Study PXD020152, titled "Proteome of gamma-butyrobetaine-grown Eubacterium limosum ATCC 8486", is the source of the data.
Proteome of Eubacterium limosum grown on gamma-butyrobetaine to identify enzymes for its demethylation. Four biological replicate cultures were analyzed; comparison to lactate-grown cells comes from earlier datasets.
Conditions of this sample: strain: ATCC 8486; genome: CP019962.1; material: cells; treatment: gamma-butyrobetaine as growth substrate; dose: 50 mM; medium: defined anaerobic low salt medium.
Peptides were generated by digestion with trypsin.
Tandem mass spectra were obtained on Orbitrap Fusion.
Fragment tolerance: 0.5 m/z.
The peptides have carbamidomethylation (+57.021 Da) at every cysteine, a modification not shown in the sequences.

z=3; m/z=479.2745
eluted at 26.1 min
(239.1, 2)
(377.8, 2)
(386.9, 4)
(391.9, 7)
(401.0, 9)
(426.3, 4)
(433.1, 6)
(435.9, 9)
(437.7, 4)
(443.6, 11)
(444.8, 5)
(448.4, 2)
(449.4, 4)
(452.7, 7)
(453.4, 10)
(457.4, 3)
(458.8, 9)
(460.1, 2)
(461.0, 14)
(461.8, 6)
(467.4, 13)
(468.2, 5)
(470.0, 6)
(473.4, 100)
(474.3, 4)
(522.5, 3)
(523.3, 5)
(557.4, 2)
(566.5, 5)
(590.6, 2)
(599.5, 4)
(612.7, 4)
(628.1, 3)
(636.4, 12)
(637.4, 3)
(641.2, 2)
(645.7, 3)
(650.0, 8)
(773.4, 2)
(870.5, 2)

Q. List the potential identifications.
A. HTIITPHIAFASK
Assignment confidence: 0.99

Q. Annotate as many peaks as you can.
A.
523.3 y5
636.4 y6
870.5 y8
435.9 y8++
599.5 y11++
650.0 y12++
239.1 b2
401.0 b7++
457.4 b8++
473.4 p-H2O+++
637.4 y6 13C

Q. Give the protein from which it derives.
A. Hydroxyacid dehydrogenase (B2M23_02585, A0AAC9W1Y3), residues 277 to 289; number of other genes with the same peptide: 2.

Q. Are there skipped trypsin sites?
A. No missed sites.

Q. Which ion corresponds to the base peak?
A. The peak at m/z 473.4 is the ion p-H2O+++, which here means the whole peptide after loss of water.